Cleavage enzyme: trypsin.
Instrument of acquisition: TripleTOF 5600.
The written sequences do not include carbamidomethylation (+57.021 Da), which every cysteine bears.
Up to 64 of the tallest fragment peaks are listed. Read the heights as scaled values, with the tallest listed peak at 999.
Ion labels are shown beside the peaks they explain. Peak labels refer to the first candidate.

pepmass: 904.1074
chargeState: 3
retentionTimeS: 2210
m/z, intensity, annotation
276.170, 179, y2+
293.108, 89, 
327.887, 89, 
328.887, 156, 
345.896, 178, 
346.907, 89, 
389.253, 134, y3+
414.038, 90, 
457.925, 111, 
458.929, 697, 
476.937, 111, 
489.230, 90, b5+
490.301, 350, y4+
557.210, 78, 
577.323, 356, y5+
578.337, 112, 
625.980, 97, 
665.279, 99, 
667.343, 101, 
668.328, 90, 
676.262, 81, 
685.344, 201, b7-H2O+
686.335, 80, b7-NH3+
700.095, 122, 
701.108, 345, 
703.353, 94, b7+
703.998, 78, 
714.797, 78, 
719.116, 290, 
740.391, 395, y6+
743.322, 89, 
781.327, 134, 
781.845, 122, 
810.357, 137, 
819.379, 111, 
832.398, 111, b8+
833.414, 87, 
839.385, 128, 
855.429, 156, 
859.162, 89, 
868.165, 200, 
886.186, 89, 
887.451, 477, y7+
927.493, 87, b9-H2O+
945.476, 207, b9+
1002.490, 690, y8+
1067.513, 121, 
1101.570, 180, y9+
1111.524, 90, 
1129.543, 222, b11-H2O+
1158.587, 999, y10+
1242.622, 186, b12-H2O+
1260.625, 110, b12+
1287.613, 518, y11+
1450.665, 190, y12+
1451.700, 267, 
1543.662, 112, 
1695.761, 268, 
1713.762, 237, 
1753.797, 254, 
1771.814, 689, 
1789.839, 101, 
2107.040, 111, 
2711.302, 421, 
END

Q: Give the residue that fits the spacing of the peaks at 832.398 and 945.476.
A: Gap 113.078: leucine or isoleucine (L/I), residue mass 113.084.

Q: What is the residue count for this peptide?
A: Residue count: 24.

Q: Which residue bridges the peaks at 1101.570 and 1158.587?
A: The gap amounts to 57.017; the matching residue is glycine (G) at residue mass 57.021.

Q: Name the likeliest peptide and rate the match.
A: STAQTTIEIDSLYEGVDFYSTITR
Probability correct: 99%
Other contenders: none found